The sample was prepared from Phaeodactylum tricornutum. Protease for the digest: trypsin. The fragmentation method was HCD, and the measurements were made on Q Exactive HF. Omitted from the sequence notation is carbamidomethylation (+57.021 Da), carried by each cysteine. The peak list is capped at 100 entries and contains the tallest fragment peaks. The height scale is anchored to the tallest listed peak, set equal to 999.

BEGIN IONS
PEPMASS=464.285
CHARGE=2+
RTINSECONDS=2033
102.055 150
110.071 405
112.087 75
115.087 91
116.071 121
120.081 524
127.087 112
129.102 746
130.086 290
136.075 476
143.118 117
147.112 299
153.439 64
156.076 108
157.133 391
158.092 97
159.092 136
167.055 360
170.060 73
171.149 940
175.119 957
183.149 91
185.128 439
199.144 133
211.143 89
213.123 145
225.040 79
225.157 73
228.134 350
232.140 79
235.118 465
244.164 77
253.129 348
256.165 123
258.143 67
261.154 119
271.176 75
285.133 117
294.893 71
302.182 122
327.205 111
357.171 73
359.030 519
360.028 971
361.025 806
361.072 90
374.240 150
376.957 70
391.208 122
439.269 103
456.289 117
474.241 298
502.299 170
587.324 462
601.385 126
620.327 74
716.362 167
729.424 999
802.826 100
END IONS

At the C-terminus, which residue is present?
Arginine (R)

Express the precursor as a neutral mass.
926.555 Da, where the mass equals 2 times (m/z − 1.00728).

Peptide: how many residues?
It contains 9 residues.

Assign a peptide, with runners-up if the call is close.
VVGAVVLDR
Est. probability: 95%

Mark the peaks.
| m/z | ion |
|---|---|
| 175.12 | y1 |
| 502.30 | y4 |
| 729.42 | y7 |
| 199.14 | b2 |
| 256.17 | b3 |
| 327.21 | b4 |
| 158.09 | y1-NH3 |
| 171.15 | a2 |
| 228.13 | int VGA |
| 112.09 | Imm-R-NH3 |